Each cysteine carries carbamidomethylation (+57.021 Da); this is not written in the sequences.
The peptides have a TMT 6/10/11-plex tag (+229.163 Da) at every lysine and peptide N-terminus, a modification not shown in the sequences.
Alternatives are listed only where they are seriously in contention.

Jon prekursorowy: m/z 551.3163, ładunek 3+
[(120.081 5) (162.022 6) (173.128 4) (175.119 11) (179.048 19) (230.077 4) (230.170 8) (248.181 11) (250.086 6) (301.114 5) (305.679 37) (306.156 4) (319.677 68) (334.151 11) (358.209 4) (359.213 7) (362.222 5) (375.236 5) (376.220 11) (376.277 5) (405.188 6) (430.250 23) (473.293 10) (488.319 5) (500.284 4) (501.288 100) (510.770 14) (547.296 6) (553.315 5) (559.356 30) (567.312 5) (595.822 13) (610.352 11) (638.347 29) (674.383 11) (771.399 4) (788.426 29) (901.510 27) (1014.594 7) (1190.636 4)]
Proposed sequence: EAAHLLNDALSIR
P(correct): 0.99
PTMs: only the fixed ones; Theoretical neutral mass: 1650.9256 Da; Intensity explained: 72%; Protein: Kinesin light chain 4 (Klc4, Q5PQM2); Position in protein: 271-283; Observed mass: 1650.927 Da; Order taken from the database: S11-I12
Peaks accounted for: y1 +R 175.119; y3 +SI 375.236; y4 +L 488.319; y5 +A 559.356; y6 +D 674.383; y7 +N 788.426; y8 +L 901.510; y9 +L 1014.594; b1 +E 359.213; b2 +A 430.250; b3 +A 501.288; b4 +H 638.347; b4++ 319.677; b5++ +L 376.220; b8++ +LND 547.296; y3-NH3 358.209; y7-NH3 771.399; a3 473.293; a4 610.352; internal ND 230.077; internal NDA 301.114; cleaved tag 230.170

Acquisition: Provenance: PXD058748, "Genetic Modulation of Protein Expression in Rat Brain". Sample from Rattus norvegicus. Brain proteomes of two parental rat strains and 29 HXB/BXH recombinant inbred strains were profiled by TMT-based proteomics to map genetic regulation of protein expression. Runs are fractions of pooled TMT-labelled samples, so individual strains are mixed within each run. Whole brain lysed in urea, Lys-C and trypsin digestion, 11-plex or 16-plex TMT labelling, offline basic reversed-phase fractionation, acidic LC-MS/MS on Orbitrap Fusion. Sample details: material: whole brain. Digestion: trypsin. Acquisition details: instrument Orbitrap Fusion, fragmentation HCD.